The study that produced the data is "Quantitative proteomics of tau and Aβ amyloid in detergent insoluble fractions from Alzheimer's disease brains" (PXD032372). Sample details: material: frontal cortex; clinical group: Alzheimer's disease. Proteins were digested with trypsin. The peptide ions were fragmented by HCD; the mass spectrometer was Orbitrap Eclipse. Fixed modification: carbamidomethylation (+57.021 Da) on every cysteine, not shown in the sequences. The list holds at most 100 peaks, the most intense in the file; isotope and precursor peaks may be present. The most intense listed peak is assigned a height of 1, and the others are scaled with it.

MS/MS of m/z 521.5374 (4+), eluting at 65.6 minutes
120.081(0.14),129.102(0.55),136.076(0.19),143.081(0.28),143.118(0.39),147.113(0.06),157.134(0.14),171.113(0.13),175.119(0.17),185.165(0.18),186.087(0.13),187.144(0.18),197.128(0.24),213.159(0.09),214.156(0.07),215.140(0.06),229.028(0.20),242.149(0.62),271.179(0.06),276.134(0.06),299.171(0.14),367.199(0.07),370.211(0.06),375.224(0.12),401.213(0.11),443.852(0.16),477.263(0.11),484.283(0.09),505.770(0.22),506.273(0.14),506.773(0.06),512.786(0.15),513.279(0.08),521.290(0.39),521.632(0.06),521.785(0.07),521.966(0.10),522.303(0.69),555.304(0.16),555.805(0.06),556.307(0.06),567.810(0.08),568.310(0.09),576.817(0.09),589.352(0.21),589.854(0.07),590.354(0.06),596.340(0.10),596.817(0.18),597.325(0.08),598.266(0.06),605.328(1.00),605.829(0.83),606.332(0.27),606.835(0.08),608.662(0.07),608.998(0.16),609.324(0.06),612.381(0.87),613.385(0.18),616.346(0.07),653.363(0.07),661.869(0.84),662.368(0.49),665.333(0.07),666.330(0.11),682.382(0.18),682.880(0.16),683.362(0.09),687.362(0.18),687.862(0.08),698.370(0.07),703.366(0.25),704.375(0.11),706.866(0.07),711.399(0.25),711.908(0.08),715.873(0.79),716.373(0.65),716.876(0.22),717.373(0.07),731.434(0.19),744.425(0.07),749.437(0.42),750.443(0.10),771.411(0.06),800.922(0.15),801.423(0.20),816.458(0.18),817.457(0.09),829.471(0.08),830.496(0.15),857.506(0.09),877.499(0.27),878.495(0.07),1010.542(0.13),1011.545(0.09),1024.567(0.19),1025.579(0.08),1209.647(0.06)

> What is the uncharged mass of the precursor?
2082.120 Da [(m/z − 1.00728) × 4].

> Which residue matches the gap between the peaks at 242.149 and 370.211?
It works out to 128.062, which fits glutamine (Q) (residue mass 128.059).

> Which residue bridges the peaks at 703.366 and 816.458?
Delta = 113.092; match: leucine or isoleucine (L/I) (residue mass 113.084).

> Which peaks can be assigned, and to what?
Y immonium (136.076), y1 (175.119), a3 (214.156), b3 (242.149), internal QLG (299.171), b4 (370.211), y3 (401.213), y8²⁺ (477.263), y9²⁺ (505.770), y9²⁺ iso1 (506.273), y9²⁺ iso2 (506.773), y10²⁺ (555.304), y10²⁺ iso1 (555.805), y10²⁺ iso2 (556.307), y11-H2O²⁺ (596.817), y5 (616.346), b14-NH3²⁺ (682.382), b14-NH3²⁺ iso1 (682.880), y12²⁺ (687.362), y12²⁺ iso1 (687.862), y6 (703.366), y6 iso1 (704.375), y13-H2O²⁺ (706.866), y13²⁺ (715.873), y13²⁺ iso1 (716.373), y13²⁺ iso2 (716.876), y13²⁺ iso3 (717.373), y15²⁺ (800.922), y15²⁺ iso1 (801.423), y7 (816.458), y7 iso1 (817.457), y9 (1010.542), y9 iso1 (1011.545)

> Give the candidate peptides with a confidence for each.
1. GAIQLGIGYTVGHLSSKPER, secure, 99%

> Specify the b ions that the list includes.
b3 and b4.